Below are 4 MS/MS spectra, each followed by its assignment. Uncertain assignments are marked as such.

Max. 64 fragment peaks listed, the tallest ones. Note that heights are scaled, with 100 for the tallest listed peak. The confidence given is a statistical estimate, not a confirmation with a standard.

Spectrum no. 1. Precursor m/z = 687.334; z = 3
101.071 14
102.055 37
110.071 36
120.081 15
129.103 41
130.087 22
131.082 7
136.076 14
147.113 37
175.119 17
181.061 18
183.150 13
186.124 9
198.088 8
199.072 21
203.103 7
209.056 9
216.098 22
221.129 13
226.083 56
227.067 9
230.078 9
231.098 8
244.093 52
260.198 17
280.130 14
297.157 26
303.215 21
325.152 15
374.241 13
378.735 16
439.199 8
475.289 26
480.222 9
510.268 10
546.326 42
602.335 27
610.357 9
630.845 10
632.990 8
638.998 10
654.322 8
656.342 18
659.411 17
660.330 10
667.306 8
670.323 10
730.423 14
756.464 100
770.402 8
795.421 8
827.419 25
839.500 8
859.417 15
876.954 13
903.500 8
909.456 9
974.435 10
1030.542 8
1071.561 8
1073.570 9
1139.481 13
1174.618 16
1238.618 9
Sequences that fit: {"ENVDNLHTSM[Oxidation]M[Oxidation]PLATNLK": 0.99}
Modifications: oxidation on M10 and oxidation on M11; Taxon: Mus musculus
Ions assigned: a1 (102.055); immonium H (110.071); y1-H2O (129.103); y1-NH3 (130.087); y1 (147.113); a2 (216.098); b2-H2O (226.083); b2-NH3 (227.067); internal DN (230.078); b2 (244.093); y2 (260.198); b3-H2O (325.152); y3 (374.241); y7(2+) (378.735); y4 (475.289); internal DNLH (480.222); y5 (546.326); internal PLATNL (610.357); y6 (659.411); b6-H2O (667.306); y7 (756.464); y15-CH4SO(2+) (827.419); y8-CH4SO (839.500); y15(2+) (859.417); y8 (903.500); y10-CH4SO (1073.570); b10-H2O (1139.481); y11-CH4SO (1174.618); y11 (1238.618)

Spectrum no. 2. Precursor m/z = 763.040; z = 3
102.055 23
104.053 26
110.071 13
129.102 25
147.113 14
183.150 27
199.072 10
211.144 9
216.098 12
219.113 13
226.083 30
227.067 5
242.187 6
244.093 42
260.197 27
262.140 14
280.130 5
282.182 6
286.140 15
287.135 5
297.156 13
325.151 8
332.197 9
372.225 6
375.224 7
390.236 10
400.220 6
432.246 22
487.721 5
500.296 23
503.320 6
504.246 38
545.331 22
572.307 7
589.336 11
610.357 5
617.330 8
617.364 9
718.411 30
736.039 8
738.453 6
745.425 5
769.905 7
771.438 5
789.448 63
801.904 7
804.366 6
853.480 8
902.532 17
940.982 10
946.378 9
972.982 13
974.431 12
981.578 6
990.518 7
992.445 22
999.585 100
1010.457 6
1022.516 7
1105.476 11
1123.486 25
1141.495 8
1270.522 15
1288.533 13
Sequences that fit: {"ENVDNLHTSMM[Oxidation]PLATNLKDK": 0.98}
Modifications: oxidation on M11; Taxon: Mus musculus
Ions assigned: a1 (102.055); immonium M (104.053); immonium H (110.071); y1-H2O (129.102); y1 (147.113); internal PL-CO (183.150); internal PL (211.144); a2 (216.098); b2-H2O (226.083); b2-NH3 (227.067); internal LK (242.187); b2 (244.093); y2 (262.140); internal PLA (282.182); internal ATN (287.135); b3-H2O (325.151); y3-H2O (372.225); y3 (390.236); internal LATN (400.220); y9(2+) (500.296); y4 (503.320); internal PLATNL (610.357); y5 (617.364); y6 (718.411); y14-CH4SO(2+) (769.905); y7-H2O (771.438); y7 (789.448); y14(2+) (801.904); b7-H2O (804.366); y8 (902.532); y17-CH4SO(2+) (940.982); y17(2+) (972.982); y9-H2O (981.578); y18-CH4SO(2+) (990.518); b9-H2O (992.445); y9 (999.585); b9 (1010.457); y18(2+) (1022.516); b10-H2O (1123.486); b10 (1141.495); b11-H2O (1270.522); b11 (1288.533)

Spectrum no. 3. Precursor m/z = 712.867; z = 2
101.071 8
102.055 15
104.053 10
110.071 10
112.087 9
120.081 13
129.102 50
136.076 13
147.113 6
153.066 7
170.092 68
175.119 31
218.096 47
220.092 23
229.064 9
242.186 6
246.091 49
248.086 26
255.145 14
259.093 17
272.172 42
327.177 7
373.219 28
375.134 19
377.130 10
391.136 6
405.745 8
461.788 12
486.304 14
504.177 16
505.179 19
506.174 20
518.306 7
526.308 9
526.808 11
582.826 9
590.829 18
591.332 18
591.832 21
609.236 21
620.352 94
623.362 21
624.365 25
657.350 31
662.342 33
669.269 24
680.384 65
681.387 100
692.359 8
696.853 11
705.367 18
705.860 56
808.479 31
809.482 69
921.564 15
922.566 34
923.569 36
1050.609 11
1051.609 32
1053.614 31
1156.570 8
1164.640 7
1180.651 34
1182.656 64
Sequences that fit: {"NMEELKGHLTPR": 0.99}
Modifications: none; Taxon: Mus musculus
Ions assigned: immonium E (102.055); immonium M (104.053); immonium H (110.071); immonium R-NH3 (112.087); y1 (175.119); a2 (218.096); b2-NH3 (229.064); b2 (246.091); y2-NH3 (255.145); y2 (272.172); y3 (373.219); b3 (375.134); y4 (486.304); b4 (504.177); y5 (623.362); y6 (680.384); y7 (808.479); y8 (921.564); y9 (1050.609)

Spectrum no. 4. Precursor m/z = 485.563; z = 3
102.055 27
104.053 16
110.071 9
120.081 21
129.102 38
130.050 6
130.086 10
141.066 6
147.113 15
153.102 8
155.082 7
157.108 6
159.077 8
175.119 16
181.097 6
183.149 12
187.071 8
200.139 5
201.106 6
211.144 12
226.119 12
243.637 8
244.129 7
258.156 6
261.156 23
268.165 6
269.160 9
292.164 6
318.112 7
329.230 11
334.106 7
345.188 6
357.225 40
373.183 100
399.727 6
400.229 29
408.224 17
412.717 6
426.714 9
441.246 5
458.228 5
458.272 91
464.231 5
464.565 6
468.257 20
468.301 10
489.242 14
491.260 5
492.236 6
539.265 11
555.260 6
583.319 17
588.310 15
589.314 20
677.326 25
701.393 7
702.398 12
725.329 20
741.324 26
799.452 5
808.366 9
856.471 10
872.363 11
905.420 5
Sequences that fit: {"RTVEPMGEM[Oxidation]FNK": 0.60, "RTVEPM[Oxidation]GEMFNK": 0.35}
Localization is not certain.
Taxon: Mus musculus
Ions assigned for the first candidate: immonium E (102.055); immonium M (104.053); immonium F (120.081); y1-H2O (129.102); y1-NH3 (130.086); y1 (147.113); b4(2+) (243.637); y2-NH3 (244.129); b2 (258.156); y2 (261.156); b5(2+) (292.164); internal MGE (318.112); a3 (329.230); internal GEM[Oxidation] (334.106); b3 (357.225); y3 (408.224); prec-CH4SO(3+) (464.231); prec-CH4SO(3+) iso1 (464.565); b4-H2O (468.257); y4-CH4SO (491.260); y4 (555.260); b5 (583.319); y6-CH4SO (677.326); y6 (741.324); y7-CH4SO (808.366); y7 (872.363); y8-CH4SO (905.420)

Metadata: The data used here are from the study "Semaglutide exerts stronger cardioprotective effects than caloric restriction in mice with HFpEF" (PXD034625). The specimen is from Mus musculus. Aged female mice were fed a high-fat diet with angiotensin II infusion to model HFpEF, then treated with semaglutide, vehicle or pair feeding, and compared with chow controls. Left ventricle and plasma proteomes were measured. Digestion enzyme: trypsin. Fragment ions were generated by HCD.